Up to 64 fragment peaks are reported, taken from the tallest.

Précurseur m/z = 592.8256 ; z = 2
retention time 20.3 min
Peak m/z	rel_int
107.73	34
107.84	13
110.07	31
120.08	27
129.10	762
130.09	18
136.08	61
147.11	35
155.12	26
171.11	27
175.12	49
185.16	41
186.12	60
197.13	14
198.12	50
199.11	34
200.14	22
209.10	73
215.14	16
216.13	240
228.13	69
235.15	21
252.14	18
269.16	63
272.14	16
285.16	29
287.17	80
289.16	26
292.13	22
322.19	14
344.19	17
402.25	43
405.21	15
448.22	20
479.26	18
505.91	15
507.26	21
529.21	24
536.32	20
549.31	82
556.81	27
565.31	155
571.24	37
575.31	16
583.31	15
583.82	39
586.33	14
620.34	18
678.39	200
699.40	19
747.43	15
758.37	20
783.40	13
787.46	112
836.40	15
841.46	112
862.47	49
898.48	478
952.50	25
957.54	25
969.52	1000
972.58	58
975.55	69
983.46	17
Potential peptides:
  SKAGYLYLNR 99%
PTMs: none; Calculated monoisotopic mass: 1183.6350 Da; Precursor error: +1.4 ppm; Matched intensity: 61%; Backbone bonds with an ion: 9 of 9; Protein: Conserved repeat domain protein (Celly_0085, F0RFW0); Protein positions: 2257-2266; Observed mass: 1183.637 Da; Order taken from the database: none
Assignments:
ion	m/z
y1	175.12
y2	289.16
y3	402.25
y4	565.31
y5	678.39
y6	841.46
y7	898.48
y8	969.52
y9++	549.31
b2	216.13
b3	287.17
b4	344.19
b5	507.26
b6	620.34
b7	783.40
y2-NH3	272.14
b2-H2O	198.12
b2-NH3	199.11
b3-H2O	269.16
a5	479.26
prec-H2O++	583.82
int. KA	200.14
int. LN	228.13
int. AGY	292.13
int. AGYL	405.21
Imm-Y	136.08

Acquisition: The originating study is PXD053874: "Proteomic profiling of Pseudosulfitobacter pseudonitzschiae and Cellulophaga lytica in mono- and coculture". Species listed for the study: Cellulophaga lytica and Pseudosulfitobacter pseudonitzschiae. Sample details: material: cells from agar colonies; medium: RMAR agar (1.2% agar). Protease for the digest: trypsin. Instrument used: Orbitrap Exploris 480. Fragmentation used: HCD.